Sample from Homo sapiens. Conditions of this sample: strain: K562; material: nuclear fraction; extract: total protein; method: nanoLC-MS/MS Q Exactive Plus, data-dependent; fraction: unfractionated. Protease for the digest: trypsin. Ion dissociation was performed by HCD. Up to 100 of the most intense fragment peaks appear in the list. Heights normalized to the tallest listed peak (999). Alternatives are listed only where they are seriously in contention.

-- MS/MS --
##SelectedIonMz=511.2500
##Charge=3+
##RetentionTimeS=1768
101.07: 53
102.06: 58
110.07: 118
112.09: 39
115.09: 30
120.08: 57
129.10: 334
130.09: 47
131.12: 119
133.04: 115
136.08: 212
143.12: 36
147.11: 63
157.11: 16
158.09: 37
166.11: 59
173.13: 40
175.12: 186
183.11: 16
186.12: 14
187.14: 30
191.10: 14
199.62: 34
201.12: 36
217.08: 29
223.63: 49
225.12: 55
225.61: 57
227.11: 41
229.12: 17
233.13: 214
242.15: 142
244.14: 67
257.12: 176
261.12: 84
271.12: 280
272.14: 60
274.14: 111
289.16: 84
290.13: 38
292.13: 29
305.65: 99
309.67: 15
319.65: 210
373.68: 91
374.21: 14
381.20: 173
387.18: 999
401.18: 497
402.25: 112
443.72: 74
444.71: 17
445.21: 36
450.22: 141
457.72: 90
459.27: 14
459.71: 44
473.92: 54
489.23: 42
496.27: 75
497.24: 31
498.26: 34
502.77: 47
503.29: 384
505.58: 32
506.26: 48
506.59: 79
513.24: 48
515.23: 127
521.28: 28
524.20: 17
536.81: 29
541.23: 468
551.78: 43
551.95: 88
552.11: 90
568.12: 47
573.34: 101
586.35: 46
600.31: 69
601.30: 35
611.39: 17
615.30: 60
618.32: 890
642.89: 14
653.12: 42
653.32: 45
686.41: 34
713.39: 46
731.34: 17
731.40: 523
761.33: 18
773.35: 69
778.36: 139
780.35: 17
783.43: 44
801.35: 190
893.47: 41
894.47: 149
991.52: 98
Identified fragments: 175.12 y1; 289.16 y2; 402.25 y3; 503.29 y4; 618.32 y5; 309.67 y5²⁺; 731.40 y6; 894.47 y7; 991.52 y8; 496.27 y8²⁺; 244.14 b2; 381.20 b3; 191.10 b3²⁺; 541.23 b4; 271.12 b4²⁺; 319.65 b5²⁺; 801.35 b6; 401.18 b6²⁺; 457.72 b7²⁺; 515.23 b8²⁺; 157.11 y1-H2O; 158.09 y1-NH3; 272.14 y2-NH3; 600.31 y5-H2O; 601.30 y5-NH3; 713.39 y6-H2O; 227.11 b2-NH3; 524.20 b4-NH3; 513.24 a4; 773.35 a6; 505.58 parent-NH3³⁺; 201.12 internal-LD-CO; 217.08 internal-DT; 229.12 internal-LD; 233.13 internal-PY-CO; 261.12 internal-PY; 374.21 internal-PYL; 489.23 internal-PYLD; 110.07 immonium H; 112.09 immonium R-NH3; 133.04 immonium C(cam); 136.08 immonium Y
Shortlist:
- SRHC(cam)PYLDTINR | 90%
PTMs: carbamidomethylation on C4
Backbone bonds with an ion: 10 of 11
Protein match: Ubiquitin carboxyl-terminal hydrolase 39 (USP39, Q53GS9)
Protein's organism: Homo sapiens